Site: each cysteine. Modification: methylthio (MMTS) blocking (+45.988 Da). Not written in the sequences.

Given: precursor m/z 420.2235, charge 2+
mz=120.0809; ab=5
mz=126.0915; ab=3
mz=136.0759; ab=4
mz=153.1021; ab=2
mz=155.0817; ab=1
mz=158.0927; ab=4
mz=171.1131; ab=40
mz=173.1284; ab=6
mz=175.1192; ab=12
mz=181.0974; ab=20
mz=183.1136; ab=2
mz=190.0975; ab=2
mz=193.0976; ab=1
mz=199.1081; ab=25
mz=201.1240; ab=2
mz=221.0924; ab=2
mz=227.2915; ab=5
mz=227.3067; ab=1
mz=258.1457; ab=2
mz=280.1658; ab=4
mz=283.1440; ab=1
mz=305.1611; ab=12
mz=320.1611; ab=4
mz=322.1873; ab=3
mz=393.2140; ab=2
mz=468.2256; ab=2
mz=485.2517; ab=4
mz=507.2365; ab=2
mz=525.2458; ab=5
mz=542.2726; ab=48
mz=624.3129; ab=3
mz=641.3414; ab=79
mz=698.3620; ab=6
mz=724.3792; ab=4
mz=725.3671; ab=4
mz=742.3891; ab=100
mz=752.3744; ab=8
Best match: PTVGYFR, confident
Modifications: none
Formula: C40H58N10O10
Calculated monoisotopic mass: 838.4337 Da
Share of listed intensity explained: 92%
Bonds covered: 6 of 6
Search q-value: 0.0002
Observed mass: 838.432 Da
Peptide ends: one end was not made by the enzyme
Peak annotations: 175.1192 y1 | 322.1873 y2 | 485.2517 y3 | 542.2726 y4 | 641.3414 y5 | 742.3891 y6 | 199.1081 b2 | 158.0927 y1-17 | 305.1611 y2-17 | 468.2256 y3-17 | 525.2458 y4-17 | 624.3129 y5-17 | 724.3792 y6-18 | 725.3671 y6-17 | 181.0974 b2-18 | 280.1658 b3-18 | 171.1131 a2 | 173.1284 internal TV-28 | 183.1136 internal TV-18 | 193.0976 internal GY-28 | 201.1240 internal TV | 221.0924 internal GY | 258.1457 internal TVG | 320.1611 internal VGY | 120.0809 immonium F | 136.0759 immonium Y

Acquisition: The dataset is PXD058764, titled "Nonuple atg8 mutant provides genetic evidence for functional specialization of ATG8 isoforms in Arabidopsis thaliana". This sample is of Arabidopsis thaliana origin. Experimental condition: strain: Col-0; material: seedlings, 7-day-old; extract: streptavidin pull-down of biotinylated proteins, on-bead trypsin digest. The digest was prepared with trypsin. Data were collected with HCD fragmentation on Orbitrap Exploris 480.